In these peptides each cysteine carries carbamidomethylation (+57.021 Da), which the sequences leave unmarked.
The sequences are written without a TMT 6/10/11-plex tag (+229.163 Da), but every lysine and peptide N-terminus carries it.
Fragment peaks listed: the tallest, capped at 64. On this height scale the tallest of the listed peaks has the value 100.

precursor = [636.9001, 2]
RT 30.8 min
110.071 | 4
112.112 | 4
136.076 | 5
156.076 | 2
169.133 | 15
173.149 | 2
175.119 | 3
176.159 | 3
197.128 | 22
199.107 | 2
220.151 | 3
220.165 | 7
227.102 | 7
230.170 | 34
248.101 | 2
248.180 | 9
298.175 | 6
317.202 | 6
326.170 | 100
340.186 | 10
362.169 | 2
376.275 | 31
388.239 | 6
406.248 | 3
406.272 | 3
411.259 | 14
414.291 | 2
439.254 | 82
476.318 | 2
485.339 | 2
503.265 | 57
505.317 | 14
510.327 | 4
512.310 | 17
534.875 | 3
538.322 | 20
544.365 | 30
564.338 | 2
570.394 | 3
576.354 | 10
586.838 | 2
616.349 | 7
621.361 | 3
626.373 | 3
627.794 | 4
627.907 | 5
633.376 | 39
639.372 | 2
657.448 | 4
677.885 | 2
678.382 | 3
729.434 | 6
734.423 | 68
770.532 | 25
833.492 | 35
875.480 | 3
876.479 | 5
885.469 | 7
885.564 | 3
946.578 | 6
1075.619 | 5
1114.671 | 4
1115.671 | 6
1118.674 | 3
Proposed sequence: SAN(deam)IIPAK
How sure: 99%
Modifications: deamidation on N3
Calculated mass: 1271.7855 Da
Error: +0.1 ppm
Matched intensity: 36%
From protein: Beta sliding clamp (DQK91_03980, A0A6P1ZNG6)
Species: Oceanidesulfovibrio marinus
Stretches of unproven order: P6-A7
Annotated peaks: 376.275 y1, 544.365 y3, 657.448 y4, 770.532 y5, 885.564 y6, 317.202 b1, 388.239 b2, 503.265 b3, 616.349 b4, 729.434 b5, 439.254 internal-N(deam)IIP, 230.170 intact tag

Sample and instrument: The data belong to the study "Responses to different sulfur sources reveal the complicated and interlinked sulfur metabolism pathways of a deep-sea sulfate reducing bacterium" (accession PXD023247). The sample analysed here came from Oceanidesulfovibrio marinus. The digest was prepared with trypsin. The mass spectrometer used was Q Exactive Plus, with HCD as the fragmentation method.